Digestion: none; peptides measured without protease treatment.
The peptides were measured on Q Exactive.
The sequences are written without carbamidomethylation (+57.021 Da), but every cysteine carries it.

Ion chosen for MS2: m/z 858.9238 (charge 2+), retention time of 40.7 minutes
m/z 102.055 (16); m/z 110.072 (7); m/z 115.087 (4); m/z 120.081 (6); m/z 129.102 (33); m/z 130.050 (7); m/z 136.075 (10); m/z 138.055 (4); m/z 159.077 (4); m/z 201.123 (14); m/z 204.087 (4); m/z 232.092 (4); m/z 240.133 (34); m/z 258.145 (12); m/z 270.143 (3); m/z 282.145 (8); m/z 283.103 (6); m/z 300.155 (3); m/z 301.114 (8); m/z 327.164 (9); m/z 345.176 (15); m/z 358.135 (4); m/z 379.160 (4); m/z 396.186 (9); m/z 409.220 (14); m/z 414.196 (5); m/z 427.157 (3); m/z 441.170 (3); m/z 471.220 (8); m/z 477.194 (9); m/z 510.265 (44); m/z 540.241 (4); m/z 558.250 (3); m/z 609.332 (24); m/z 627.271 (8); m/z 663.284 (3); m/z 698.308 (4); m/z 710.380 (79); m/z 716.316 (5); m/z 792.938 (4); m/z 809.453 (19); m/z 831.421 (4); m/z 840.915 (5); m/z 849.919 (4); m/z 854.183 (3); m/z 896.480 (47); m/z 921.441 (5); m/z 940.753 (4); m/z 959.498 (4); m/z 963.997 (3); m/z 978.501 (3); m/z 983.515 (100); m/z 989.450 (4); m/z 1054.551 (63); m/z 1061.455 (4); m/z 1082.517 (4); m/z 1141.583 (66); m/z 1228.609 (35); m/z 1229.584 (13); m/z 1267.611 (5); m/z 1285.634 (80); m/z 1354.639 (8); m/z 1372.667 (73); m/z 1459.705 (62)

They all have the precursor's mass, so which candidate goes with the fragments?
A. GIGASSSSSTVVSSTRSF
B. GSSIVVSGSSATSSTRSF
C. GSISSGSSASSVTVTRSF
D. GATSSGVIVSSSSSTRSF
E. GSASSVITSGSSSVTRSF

GSISSGSSASSVTVTRSF, choice C. Totals of matched b and y ions: 3 for A, 5 for B, 16 for C, 2 for D and 4 for E.

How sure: 0.99
Matched peaks: {"983.515": "y9", "1285.634": "y13", "710.380": "y6", "1372.667": "y14", "1141.583": "y11", "1054.551": "y10", "1459.705": "y15", "896.480": "y8", "510.265": "y4", "1228.609": "y12", "240.133": "b3-H2O", "609.332": "y5", "809.453": "y7", "345.176": "b4", "409.220": "y3", "201.123": "SI internal", "258.145": "b3", "327.164": "b4-H2O", "471.220": "b6-H2O", "120.081": "imm. F", "1267.611": "y13-H2O", "716.316": "b9-H2O", "414.196": "b5-H2O", "232.092": "SSG internal", "989.450": "b12-H2O", "849.919": "parent-H2O++", "159.077": "SA internal", "663.284": "b8", "558.250": "b7-H2O"}